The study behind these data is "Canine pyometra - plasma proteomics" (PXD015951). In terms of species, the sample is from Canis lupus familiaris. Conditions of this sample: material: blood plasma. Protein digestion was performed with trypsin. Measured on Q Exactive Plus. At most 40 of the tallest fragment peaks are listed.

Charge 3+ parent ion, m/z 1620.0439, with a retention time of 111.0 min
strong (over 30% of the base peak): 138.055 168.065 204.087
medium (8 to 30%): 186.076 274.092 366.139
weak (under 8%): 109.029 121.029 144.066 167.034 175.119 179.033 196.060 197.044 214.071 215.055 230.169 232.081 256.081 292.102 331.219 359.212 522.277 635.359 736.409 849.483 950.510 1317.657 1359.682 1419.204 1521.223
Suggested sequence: [TMT6plex]-EYLTIGNQC[Carbamidomethyl]VYNSSFLNVQR, glycosylated (about 2223 Da of glycan, composition uncertain), taking the precursor as the M+1 isotope peak
Reliability: fairly confident, 90%
Runners-up: n/a
Explained peaks:
ion	m/z
y1 +R	175.119
y8	950.510
b1 +[TMT6plex]-E	359.212
b2 +Y	522.277
b3 +L	635.359
b4 +T	736.409
b5 +I	849.483
a1	331.219
HexNAc fragment oxonium	138.055
HexNAc fragment oxonium	144.066
HexNAc-2H2O oxonium	168.065
HexNAc-H2O oxonium	186.076
HexNAc oxonium	204.087
HexHexNAc oxonium	366.139
Y0++	1317.657
Y1++	1419.204
whole tag	230.169